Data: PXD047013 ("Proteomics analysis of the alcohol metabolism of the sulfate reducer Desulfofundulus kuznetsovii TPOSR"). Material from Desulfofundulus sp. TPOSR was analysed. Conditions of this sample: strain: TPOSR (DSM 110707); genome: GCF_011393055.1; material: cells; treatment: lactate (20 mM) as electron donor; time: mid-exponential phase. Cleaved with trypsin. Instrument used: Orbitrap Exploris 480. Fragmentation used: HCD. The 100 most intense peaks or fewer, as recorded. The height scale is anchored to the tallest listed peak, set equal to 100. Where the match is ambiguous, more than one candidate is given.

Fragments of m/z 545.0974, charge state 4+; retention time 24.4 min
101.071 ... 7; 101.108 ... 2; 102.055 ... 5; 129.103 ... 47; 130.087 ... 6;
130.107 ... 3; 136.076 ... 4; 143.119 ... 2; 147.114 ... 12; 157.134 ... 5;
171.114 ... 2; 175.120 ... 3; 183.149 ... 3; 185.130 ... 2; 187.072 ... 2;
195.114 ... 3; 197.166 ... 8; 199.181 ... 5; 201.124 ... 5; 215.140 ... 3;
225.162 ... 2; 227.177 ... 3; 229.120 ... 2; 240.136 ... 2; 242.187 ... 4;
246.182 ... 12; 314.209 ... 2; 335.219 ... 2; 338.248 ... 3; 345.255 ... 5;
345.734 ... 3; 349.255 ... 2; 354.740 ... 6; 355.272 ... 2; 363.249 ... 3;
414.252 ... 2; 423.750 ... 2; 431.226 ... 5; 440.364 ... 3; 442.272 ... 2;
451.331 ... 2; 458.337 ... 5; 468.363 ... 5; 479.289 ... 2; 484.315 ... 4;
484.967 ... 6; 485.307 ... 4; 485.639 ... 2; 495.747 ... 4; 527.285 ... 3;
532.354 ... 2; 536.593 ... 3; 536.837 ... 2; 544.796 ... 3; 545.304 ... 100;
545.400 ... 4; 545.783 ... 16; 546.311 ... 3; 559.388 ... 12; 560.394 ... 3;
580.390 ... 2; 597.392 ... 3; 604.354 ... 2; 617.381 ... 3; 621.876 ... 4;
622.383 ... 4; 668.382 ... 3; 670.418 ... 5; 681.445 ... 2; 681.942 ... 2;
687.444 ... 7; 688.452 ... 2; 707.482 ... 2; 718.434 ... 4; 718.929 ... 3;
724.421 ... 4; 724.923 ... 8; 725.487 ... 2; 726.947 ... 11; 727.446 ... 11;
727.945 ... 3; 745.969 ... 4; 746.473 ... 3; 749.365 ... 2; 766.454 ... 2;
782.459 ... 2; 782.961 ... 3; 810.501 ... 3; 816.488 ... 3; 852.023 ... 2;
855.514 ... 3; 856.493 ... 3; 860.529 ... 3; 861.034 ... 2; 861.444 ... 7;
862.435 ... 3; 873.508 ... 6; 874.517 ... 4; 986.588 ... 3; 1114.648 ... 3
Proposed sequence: KILLKEPIKQLGEQTLVVK
Chance of being right: 0.99
PTMs: none
Formula: C101H181N25O27
Theoretical neutral mass: 2176.3559 Da
Precursor error: +2.1 ppm
Backbone bonds with an ion: 15 of 18
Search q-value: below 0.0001
Protein match: Large ribosomal subunit protein bL9 (rplI, A0A1M6D412)
Observed mass: 2176.360 Da
Peaks accounted for:
147.114,y1
246.182,y2
345.255,y3
458.337,y4
559.388,y5
687.444,y6
816.488,y7
873.508,y8
986.588,y9
1114.648,y10
621.876,y11^2
726.947,y13^2
484.967,y13^3
855.514,y15^2
242.187,b2
355.272,b3
468.363,b4
725.487,b6
363.249,b6^2
681.445,b12^2
745.969,b13^2
860.529,b15^2
129.103,y1-H2O
130.087,y1-NH3
670.418,y6-NH3
335.219,y6-H2O^2
856.493,y8-NH3
718.434,y13-NH3^2
782.459,y14-H2O^2
782.961,y14-NH3^2
225.162,b2-NH3
338.248,b3-NH3
451.331,b4-NH3
707.482,b6-H2O
354.740,b6-NH3^2
852.023,b15-NH3^2
101.108,a1
440.364,a4
143.119,internal LG-CO
171.114,internal LG
187.072,internal GE
199.181,internal IL-CO
215.140,internal TL
227.177,internal IL
314.209,internal TLV
442.272,internal QTLV
484.315,internal LLKE
101.071,imm. Q
102.055,imm. E
130.107,y1-H2O 13C
560.394,y5 13C
622.383,y11^2 13C
681.942,b12^2 13C
688.452,y6 13C
718.929,y13-NH3^2 13C
727.446,y13^2 13C
727.945,y13^2 13C2
746.473,b13^2 13C
861.034,b15^2 13C
874.517,y8 13C